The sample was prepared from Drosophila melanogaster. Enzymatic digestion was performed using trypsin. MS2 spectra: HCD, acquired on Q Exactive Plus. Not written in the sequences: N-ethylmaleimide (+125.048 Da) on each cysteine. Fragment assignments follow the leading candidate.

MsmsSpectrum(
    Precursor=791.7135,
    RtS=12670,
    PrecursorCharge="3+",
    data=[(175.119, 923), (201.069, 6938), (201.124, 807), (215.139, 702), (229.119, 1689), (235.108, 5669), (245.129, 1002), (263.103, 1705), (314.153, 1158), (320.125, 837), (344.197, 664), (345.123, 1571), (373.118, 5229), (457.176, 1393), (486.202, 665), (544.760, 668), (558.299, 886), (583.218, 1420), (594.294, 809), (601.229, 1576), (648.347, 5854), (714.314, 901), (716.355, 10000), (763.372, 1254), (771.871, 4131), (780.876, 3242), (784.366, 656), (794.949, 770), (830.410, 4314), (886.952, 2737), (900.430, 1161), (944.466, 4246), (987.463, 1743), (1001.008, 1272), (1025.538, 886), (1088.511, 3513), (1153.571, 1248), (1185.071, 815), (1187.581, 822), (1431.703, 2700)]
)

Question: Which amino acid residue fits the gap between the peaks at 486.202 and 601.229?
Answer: Observed 115.027, residue mass 115.027, matched to aspartate (D).

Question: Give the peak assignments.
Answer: 175.119 -> y1; 201.124 -> internal-VT; 229.119 -> internal-LD; 245.129 -> internal-PF; 344.197 -> internal-PFV; 345.123 -> a3; 373.118 -> b3; 457.176 -> internal-CLD; 486.202 -> b4; 544.760 -> y10++; 583.218 -> b5-H2O; 594.294 -> y11++; 601.229 -> b5; 648.347 -> y6; 714.314 -> b6; 716.355 -> y13++; 763.372 -> y7; 771.871 -> y14-H2O++; 780.876 -> y14++; 830.410 -> y15++; 886.952 -> y16++; 900.430 -> y8; 944.466 -> y17++; 987.463 -> y9; 1001.008 -> y18++; 1088.511 -> y10; 1187.581 -> y11; 1431.703 -> y13

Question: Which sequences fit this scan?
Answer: SGCLDLVEPFVTSHDPSAFAR - firm

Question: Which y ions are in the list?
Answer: y1, y6, y7, y8, y9, y10, y11, y13, y14, y15, y16, y17 and y18.

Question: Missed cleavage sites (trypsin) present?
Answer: No.

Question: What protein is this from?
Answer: NAD(+) hydrolase sarm1 (Sarm, Q6IDD9), residues 572 to 592.